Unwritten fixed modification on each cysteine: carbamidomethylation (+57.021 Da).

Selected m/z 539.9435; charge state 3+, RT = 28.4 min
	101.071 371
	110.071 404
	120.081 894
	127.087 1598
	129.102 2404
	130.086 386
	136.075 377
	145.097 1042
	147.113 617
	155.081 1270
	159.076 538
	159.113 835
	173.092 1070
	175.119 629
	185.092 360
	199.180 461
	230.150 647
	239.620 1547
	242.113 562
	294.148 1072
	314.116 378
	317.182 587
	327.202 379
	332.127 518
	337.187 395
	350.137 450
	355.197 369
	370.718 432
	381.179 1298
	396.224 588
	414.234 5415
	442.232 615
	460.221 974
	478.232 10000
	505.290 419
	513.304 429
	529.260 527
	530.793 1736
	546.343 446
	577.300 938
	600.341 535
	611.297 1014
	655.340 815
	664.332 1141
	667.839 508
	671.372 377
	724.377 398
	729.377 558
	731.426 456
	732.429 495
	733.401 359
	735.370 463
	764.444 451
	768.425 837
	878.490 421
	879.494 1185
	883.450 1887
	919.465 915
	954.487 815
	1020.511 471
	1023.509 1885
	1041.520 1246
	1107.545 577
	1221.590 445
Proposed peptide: GPSLKGDLDASVPSM(ox)K (prob. 99%)
Mass error: +0.4 ppm; Explained intensity: 68%; From protein: Neuroblast differentiation-associated protein AHNAK (AHNAK, Q09666); Residues: 5308-5323; Organism: Homo sapiens
Ion assignments: 478.23 [y4+]; 414.23 [y4-CH4SO+]; 129.10 [y1-H2O+]; 883.45 [b9+]; 1023.51 [b11-H2O+]; 127.09 [a2+]; 239.62 [y4++]; 381.18 [y3+]; 155.08 [b2+]; 1041.52 [b11+]; 664.33 [y6+]; 294.15 [y2+]; 460.22 [y4-H2O+]; 577.30 [y5+]; 768.43 [b8+]; 655.34 [b7+]; 954.49 [b10+]; 230.15 [y2-CH4SO+]; 147.11 [y1+]; 442.23 [b9++]; 317.18 [y3-CH4SO+]; 242.11 [b3+]; 159.08 [int(AS)]; 332.13 [int(PSM(ox))]; 735.37 [y7+]; 337.19 [b4-H2O+]; 130.09 [y1-NH3+]; 327.20 [a4+]; 314.12 [int(PSM(ox)-H2O)]; 671.37 [y7-CH4SO+]; 355.20 [b4+]; 185.09 [int(PS)]
Further peaks fit a co-eluting peptide: TALINSTGEEVAMRK (3+, m/z 540.62): 173.09 [b2+]; 505.29 [y4+]; 513.30 [b5+]; 733.40 [y6+]; 919.47 [y8+]; 1020.51 [y9+]; 1107.55 [y10+]; 1221.59 [y11+]

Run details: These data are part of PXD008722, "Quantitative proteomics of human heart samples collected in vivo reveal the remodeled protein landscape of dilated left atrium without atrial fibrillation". Sample organism: Homo sapiens. Experimental condition: material: right atrium biopsy; clinical group: mitral valve regurgitation; fraction: 11. Protein digestion was performed with trypsin. Setup: Q Exactive, HCD.